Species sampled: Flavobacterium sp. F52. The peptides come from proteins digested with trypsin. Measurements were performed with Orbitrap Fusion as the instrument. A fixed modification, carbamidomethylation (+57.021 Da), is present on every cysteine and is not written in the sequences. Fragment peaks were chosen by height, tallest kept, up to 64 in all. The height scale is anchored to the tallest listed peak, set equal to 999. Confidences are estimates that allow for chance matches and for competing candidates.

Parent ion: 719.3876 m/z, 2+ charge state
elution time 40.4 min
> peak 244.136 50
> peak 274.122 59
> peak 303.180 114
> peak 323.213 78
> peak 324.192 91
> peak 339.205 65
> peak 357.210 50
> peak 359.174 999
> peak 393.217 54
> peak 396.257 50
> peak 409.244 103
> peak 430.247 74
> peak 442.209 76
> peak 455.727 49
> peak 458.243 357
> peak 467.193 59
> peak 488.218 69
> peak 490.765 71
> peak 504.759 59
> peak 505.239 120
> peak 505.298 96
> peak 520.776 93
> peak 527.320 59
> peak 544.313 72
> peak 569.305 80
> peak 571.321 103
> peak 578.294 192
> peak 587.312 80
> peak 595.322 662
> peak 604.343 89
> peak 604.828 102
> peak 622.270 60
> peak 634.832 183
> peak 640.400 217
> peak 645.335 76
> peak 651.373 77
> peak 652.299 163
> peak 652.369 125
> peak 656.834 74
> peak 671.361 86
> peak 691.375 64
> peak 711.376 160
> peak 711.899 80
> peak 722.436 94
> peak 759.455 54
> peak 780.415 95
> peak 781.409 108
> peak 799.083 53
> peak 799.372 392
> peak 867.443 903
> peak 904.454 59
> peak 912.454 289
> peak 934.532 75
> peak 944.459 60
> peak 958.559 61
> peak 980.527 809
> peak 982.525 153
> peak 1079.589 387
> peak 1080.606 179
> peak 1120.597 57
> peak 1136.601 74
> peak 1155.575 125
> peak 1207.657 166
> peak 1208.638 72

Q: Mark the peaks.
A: y(3)+ at 409.244, y(5)+ at 651.373, y(6)+ at 780.415, y(7)+ at 867.443, y(8)+ at 980.527, y(8)++ at 490.765, y(9)+ at 1079.589, y(10)+ at 1207.657, b(3)+ at 359.174, b(4)+ at 458.243, b(5)+ at 571.321, y(10)-H2O++ at 595.322, a(4)+ at 430.247

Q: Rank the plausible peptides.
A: MVQVLSELEYVK
Probability correct: 99%
Looks chimeric with: GIIDKLFFSDQR, charge 2, m/z 719.89; its peaks: y(2)+ at 303.180, y(4)+ at 505.239, b(5)+ at 527.320, b(6)+ at 640.400, y(6)+ at 799.372, y(7)+ at 912.454, b(8)+ at 934.532, b(10)+ at 1136.601, y(9)+ at 1155.575